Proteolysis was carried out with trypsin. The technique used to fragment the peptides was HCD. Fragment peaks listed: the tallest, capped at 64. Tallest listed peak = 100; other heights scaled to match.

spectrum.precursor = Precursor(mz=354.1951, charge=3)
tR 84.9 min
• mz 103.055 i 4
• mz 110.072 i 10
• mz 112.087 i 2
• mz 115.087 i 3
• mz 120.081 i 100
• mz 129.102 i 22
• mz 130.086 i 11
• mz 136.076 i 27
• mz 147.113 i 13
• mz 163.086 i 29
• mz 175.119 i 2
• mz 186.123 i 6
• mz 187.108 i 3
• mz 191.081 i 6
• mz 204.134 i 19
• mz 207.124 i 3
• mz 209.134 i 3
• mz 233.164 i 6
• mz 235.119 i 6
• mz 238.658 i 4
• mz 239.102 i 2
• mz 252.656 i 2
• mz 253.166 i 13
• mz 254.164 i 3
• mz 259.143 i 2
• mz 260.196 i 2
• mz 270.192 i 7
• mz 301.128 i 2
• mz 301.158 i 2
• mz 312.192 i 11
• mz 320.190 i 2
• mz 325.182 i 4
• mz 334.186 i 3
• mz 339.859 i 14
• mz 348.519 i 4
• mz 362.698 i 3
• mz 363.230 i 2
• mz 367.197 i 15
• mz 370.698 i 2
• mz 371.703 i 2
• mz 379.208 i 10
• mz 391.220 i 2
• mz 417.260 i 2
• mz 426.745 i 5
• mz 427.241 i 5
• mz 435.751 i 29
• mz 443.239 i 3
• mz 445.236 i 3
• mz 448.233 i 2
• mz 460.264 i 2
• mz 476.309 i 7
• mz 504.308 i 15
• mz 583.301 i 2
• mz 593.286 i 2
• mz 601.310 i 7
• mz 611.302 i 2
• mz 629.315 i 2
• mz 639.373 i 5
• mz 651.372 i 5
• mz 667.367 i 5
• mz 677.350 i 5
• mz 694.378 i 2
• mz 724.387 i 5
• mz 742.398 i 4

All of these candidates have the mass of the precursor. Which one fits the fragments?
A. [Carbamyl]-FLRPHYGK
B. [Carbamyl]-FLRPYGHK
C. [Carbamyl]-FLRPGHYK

Answer: A
Matched b and y ions: 10 for A, 7 for B and 7 for C.

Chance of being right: 0.99
Interpreted peaks: 110.07 imm(H); 112.09 imm(R-17); 120.08 imm(F); 129.10 y1-18; 130.09 y1-17; 136.08 imm(Y); 147.11 y1; 163.09 a1; 186.12 y2-18; 187.11 y2-17; 191.08 b1; 204.13 y2; 207.12 internal PH-28; 235.12 internal PH; 270.19 internal LR; 301.13 internal HY; 301.16 y5^2; 348.52 parent-17^3; 367.20 y3; 370.70 y6-17^2; 379.21 y6^2; 391.22 internal RPH; 427.24 y7-17^2; 435.75 y7^2; 443.24 b3-17; 460.26 b3; 601.31 y5; 677.35 b5-17; 694.38 b5